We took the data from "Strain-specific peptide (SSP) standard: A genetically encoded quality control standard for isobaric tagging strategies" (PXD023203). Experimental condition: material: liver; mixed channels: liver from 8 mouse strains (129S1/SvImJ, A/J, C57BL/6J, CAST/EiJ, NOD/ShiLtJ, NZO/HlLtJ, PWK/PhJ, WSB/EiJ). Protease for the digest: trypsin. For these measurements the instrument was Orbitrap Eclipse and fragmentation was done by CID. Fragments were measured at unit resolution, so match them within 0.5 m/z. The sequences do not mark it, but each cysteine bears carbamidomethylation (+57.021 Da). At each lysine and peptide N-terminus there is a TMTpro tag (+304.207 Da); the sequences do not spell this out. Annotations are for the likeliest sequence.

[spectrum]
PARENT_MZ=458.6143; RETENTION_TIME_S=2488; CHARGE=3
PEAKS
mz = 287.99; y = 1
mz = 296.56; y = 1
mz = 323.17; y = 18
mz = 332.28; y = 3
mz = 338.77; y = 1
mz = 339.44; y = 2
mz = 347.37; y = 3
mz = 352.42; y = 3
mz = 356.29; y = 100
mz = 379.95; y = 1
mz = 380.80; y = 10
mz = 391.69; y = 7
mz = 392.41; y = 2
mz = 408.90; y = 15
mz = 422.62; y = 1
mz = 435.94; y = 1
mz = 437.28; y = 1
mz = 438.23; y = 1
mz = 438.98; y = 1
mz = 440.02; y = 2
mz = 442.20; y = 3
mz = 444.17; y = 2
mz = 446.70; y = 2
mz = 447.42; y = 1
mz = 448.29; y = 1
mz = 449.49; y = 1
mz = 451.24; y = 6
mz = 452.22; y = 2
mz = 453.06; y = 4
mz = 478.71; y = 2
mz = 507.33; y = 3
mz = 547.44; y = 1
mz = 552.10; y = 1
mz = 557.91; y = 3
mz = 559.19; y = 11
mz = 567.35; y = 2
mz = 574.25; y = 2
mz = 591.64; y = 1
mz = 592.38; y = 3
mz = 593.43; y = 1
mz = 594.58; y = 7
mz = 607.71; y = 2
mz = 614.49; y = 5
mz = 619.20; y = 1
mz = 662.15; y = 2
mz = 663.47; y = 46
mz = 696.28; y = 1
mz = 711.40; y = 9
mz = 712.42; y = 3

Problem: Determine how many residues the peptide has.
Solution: 7 amino acid residues.

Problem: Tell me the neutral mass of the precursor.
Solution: Result 1372.821 Da; calc: (m/z − 1.00728) × 3.

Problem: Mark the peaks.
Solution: [(323.17, "b4-H2O²⁺"), (332.28, "b4²⁺"), (356.29, "y3²⁺"), (380.80, "b5²⁺"), (391.69, "y4²⁺"), (442.20, "y5²⁺"), (451.24, "y1"), (452.22, "y1 13C"), (592.38, "b3"), (593.43, "b3 13C"), (614.49, "y2"), (663.47, "b4"), (711.40, "y3"), (712.42, "y3 13C")]

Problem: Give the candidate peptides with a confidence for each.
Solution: SVTAPYK (near certain, 99%)

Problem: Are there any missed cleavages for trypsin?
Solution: No site was missed.

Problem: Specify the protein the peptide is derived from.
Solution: Acyl-coenzyme A synthetase ACSM1, mitochondrial (Acsm1, Q91VA0), residues 535 to 541 (not unique: other genes encoding it, 1).